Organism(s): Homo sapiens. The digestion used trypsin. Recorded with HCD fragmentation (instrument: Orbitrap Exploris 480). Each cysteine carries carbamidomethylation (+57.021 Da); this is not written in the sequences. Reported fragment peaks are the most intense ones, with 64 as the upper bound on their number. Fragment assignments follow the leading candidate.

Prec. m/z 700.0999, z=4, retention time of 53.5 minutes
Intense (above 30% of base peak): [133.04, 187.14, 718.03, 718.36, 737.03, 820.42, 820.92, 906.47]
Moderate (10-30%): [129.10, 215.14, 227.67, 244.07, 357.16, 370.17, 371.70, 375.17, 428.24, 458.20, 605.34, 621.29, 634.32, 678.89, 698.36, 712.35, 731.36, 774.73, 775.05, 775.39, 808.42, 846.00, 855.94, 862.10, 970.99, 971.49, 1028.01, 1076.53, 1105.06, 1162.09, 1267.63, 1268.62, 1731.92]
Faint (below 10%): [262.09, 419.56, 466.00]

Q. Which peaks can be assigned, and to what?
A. 133.04 Imm-C(cam); 187.14 a_2; 215.14 b_2; 244.07 int CT-H2O; 262.09 int CT; 357.16 b_3-H2O; 371.70 y_6++; 375.17 b_3; 428.24 y_7++; 458.20 b_4-H2O; 634.32 y_11++; 698.36 y_12++; 718.03 y_19+++; 718.36 y_19+++ M+1; 737.03 y_20+++; 774.73 y_21+++; 808.42 y_22+++; 820.42 y_14++; 820.92 y_14++ M+1; 855.94 y_15++; 906.47 y_16++; 970.99 y_17++; 971.49 y_17++ M+1; 1028.01 y_18++; 1076.53 y_19++; 1105.06 y_20++; 1267.63 y_11

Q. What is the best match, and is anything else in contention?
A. TLCTLGPNETAPFKPEGELHELSTR
Estimated confidence: 0.99

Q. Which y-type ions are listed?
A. y6, y7, y11, y12, y14, y15, y16, y17, y18, y19, y20, y21 and y22.